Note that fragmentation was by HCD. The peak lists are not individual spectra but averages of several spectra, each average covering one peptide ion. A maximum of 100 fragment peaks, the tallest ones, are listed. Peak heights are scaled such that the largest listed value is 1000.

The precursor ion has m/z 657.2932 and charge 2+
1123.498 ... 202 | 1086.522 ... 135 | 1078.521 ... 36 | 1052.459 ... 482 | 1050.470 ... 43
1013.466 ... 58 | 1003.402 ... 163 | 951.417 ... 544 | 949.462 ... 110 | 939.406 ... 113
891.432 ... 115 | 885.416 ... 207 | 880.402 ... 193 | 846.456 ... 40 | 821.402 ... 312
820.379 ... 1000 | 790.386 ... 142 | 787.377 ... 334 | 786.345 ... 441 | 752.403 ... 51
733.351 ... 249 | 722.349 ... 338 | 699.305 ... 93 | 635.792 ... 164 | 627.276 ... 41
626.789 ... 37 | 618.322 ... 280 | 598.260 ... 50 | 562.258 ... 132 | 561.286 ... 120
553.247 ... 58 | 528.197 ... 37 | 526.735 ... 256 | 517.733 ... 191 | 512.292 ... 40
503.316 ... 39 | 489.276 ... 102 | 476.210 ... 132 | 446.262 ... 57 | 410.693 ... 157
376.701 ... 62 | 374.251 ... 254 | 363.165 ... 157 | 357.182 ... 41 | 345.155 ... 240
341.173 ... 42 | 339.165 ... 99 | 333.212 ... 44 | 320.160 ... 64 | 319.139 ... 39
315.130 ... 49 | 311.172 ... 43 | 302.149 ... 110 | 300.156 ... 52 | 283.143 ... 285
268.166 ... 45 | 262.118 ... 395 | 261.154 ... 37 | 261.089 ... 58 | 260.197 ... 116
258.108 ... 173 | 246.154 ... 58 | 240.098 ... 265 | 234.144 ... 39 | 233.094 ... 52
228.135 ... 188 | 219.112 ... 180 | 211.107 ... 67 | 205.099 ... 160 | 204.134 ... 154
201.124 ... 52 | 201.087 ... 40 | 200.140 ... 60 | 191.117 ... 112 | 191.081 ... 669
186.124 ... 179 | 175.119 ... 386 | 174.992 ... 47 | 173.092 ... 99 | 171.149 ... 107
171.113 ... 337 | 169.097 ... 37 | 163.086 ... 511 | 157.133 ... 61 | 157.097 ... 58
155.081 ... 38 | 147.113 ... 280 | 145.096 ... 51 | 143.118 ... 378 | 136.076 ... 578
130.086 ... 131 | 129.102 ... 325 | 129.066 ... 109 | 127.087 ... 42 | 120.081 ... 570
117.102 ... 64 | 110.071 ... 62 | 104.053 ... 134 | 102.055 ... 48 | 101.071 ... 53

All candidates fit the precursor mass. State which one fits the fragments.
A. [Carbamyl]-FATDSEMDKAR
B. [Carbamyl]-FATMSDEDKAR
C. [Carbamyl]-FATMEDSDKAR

Option B, [Carbamyl]-FATMSDEDKAR.

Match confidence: firm
Annotation: [(102.055, "imm. E"), (104.053, "imm. M"), (120.081, "imm. F"), (145.096, "int. AT-CO"), (155.081, "int. AT-H2O"), (163.086, "a1"), (173.092, "int. AT"), (175.119, "y1"), (191.081, "b1"), (200.140, "int. KA"), (205.099, "int. TM-CO"), (233.094, "int. TM"), (246.154, "y2"), (262.118, "b2"), (345.155, "b3-H2O"), (363.165, "b3"), (374.251, "y3"), (410.693, "y7++"), (476.210, "y8++"), (489.276, "y4"), (517.733, "y9-H2O++"), (526.735, "y9++"), (553.247, "y10-H2O++"), (562.258, "y10++"), (618.322, "y5"), (733.351, "y6"), (820.379, "y7"), (951.417, "y8"), (1052.459, "y9"), (1123.498, "y10")]